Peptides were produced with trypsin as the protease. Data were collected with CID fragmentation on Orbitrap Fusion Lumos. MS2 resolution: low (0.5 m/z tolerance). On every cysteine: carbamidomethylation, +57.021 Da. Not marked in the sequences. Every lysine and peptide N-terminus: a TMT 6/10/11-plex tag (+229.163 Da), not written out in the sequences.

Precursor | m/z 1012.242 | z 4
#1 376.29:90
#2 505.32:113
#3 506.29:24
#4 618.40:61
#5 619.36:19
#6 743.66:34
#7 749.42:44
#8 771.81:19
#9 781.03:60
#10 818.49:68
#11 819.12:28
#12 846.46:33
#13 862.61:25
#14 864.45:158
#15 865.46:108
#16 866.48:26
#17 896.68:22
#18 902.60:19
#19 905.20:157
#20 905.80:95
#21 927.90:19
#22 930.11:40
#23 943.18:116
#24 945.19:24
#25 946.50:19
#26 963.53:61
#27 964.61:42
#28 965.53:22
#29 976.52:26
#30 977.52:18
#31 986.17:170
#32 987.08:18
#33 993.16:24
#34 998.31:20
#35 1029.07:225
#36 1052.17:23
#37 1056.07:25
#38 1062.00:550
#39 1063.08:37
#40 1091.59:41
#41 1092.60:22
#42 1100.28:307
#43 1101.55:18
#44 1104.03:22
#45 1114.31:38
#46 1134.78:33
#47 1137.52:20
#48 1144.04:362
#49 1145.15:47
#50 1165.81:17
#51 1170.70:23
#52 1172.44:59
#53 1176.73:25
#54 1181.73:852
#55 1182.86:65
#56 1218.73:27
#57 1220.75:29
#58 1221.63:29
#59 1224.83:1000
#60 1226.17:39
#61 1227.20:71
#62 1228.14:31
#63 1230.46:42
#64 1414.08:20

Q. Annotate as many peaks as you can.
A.
376.29,y1 +K
505.32,y2 +E
618.40,y3 +L
749.42,y4 +M
864.45,y5 +D
963.53,y6 +V
1091.59,y7 +Q
1220.75,y8 +E
976.52,b15(2+)
1170.70,b18(2+) +CDL
1227.20,b19(2+) +L
905.20,b21(3+) +ME
943.18,b22(3+) +I
1100.28,b26(3+)
846.46,y5-H2O
506.29,y2 iso1
619.36,y3 iso1
865.46,y5 iso1
964.61,y6 iso1

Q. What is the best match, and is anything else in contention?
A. EIVPYNM[+15.9949]AHNAEHEACDLLMEIEQVDMLEK [very strong, 98%]